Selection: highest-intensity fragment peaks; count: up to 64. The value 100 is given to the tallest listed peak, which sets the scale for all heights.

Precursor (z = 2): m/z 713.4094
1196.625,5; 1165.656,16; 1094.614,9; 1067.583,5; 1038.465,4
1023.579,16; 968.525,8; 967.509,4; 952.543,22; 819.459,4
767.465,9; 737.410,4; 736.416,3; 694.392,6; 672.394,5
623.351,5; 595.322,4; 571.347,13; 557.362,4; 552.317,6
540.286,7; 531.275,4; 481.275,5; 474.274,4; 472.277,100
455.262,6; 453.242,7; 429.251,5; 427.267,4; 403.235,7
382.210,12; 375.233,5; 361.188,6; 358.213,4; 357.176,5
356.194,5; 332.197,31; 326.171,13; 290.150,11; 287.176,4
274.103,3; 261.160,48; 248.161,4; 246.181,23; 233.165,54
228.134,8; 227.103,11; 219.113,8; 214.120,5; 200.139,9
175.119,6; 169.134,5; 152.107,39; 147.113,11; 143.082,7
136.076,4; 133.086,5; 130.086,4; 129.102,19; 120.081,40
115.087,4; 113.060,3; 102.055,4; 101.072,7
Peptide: LFAAAGQK(+68.03)VPEVK
Assignment confidence: 0.99
Chemical formula: C67H108N16O18 | Monoisotopic mass: 1424.8028 Da | Error: +1.0 ppm | Explained intensity: 73% | Source protein: Chaperone protein HtpG (htpG, P0A6Z5) | Residues: 553-565
What each peak is: 101.072: Q immonium; 102.055: E immonium; 115.087: internal AA-CO; 120.081: F immonium; 129.102: y_1-H2O; 130.086: y_1-NH3; 143.082: internal AA; 147.113: y_1; 214.120: internal AAA; 219.113: internal FA; 227.103: internal PE; 233.165: a_2; 246.181: y_2; 261.160: b_2; 290.150: internal FAA; 326.171: internal VPE; 332.197: b_3; 361.188: internal FAAA; 375.233: y_6-H2O^2+; 382.210: internal GQK(+68.03); 403.235: b_4; 453.242: internal AGQK(+68.03); 472.277: y_4; 474.274: b_5; 481.275: internal GQK(+68.03)V; 571.347: y_5; 767.465: y_6; 952.543: y_8; 1023.579: y_9; 1094.614: y_10; 1165.656: y_11

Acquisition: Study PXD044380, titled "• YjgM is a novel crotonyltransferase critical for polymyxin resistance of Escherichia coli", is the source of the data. The sample was prepared from Escherichia coli. The study asks whether lysine crotonylation occurs in Escherichia coli and how the crotonyltransferase YjgM affects polymyxin resistance through crotonylation of PmrA. Crotonylated peptides were enriched from whole-cell protein digests and analysed by LC-MS/MS. Only one wild-type run is deposited here. The sample: material: whole-cell protein; genotype: wild type; extract: crotonyl-lysine peptide enrichment. The digesting enzyme was trypsin. Recorded with HCD fragmentation (instrument: Q Exactive).